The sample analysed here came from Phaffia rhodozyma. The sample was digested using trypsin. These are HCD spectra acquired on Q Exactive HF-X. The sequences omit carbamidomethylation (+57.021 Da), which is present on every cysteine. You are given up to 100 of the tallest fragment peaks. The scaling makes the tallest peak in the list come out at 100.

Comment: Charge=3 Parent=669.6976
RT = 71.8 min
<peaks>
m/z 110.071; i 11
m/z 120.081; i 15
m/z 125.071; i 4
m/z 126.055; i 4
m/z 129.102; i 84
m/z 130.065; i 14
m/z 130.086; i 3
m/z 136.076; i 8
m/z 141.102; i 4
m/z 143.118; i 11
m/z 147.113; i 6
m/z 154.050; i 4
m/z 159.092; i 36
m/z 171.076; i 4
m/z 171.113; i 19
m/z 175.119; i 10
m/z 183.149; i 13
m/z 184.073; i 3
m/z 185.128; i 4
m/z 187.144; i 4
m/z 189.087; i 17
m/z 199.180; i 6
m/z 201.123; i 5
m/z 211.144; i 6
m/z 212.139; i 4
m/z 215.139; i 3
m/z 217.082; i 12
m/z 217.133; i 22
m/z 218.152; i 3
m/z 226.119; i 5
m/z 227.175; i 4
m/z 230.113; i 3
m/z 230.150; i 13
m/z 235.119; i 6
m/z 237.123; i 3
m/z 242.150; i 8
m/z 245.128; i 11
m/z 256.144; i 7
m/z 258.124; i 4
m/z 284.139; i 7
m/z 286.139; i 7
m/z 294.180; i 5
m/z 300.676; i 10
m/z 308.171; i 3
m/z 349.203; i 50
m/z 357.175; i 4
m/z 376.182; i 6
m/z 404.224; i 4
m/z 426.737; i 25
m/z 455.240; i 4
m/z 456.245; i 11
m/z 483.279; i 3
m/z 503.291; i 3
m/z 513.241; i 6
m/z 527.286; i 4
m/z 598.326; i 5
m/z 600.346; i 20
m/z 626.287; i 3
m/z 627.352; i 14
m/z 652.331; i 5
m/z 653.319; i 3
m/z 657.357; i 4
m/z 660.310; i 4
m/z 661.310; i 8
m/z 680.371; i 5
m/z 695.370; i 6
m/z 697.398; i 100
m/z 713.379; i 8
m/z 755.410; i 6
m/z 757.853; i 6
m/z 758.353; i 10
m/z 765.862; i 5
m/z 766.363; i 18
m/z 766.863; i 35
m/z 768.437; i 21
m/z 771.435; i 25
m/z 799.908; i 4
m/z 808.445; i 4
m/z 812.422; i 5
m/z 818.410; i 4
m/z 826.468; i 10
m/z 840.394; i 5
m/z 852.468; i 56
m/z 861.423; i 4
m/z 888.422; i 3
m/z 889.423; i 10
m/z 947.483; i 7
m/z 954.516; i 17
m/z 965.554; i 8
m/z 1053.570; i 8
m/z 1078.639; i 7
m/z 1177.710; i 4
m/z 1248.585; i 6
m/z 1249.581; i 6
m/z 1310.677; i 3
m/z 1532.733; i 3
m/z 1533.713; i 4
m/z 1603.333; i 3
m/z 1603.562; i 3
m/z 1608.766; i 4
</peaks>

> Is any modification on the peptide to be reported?
Yes, the peptide is modified: a diglycine remnant of ubiquitin on K5.

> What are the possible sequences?
VAANK[+114.0429]VDIQWAPPVAASR 99%

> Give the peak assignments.
697.398 b6 | 349.203 b6++ | 159.092 W immonium | 768.437 y8 | 600.346 y6 | 171.113 b2 | 954.516 y9 | 456.245 int VDIQ | 245.128 y2-NH3 | 143.118 a2 | 300.676 y6++ | 175.119 y1 | 242.150 b3 | 1053.570 b9 | 695.370 b12-H2O++ | 812.422 b7 | 680.371 b6-NH3 | 294.180 int PPV | 598.326 b5 | 527.286 b9++ | 404.224 y4 | 357.175 int DIQ | 503.291 y5 | 230.113 int AAS | 1310.677 b11

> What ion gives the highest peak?
At m/z 697.398: b6, corresponding to the first 6 residues (VAANKV), charge 1+.

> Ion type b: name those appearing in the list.
b2, b3, b5, b6, b7, b9 and b11.